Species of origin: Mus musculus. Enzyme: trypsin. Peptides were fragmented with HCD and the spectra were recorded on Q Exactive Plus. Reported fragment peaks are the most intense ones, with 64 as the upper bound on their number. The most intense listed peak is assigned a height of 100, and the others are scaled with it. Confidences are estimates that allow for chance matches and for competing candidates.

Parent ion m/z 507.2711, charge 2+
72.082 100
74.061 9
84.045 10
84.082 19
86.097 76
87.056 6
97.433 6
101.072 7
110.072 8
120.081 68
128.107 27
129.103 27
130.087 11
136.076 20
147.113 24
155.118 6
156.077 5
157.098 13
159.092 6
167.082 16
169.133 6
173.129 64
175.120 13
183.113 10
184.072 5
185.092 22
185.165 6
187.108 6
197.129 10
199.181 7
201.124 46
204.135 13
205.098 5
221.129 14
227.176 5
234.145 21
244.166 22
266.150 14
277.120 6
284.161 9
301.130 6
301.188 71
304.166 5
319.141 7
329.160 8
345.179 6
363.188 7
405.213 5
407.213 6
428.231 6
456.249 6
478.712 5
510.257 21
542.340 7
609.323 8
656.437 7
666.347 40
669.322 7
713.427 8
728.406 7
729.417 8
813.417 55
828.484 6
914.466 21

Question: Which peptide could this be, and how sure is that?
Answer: VTFGVFESK (99%)

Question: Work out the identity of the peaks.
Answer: 72.082 is immonium V, 74.061 is immonium T, 84.045 is immonium E-H2O, 84.082 is immonium K-NH3, 120.081 is immonium F, 129.103 is y1-H2O, 130.087 is y1-NH3, 147.113 is y1, 157.098 is internal GV, 173.129 is a2, 183.113 is b2-H2O, 201.124 is b2, 205.098 is internal FG, 234.145 is y2, 277.120 is internal FE, 304.166 is internal FGV, 345.179 is y3-H2O, 363.188 is y3, 405.213 is b4, 407.213 is y7^2, 510.257 is y4, 609.323 is y5, 666.347 is y6, 813.417 is y7, 914.466 is y8

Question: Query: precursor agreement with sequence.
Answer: From the calculated m/z, 507.2687, an error of +4.6 ppm follows.

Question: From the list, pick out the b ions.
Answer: b2 and b4.

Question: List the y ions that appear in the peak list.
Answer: y1, y2, y3, y4, y5, y6, y7 and y8.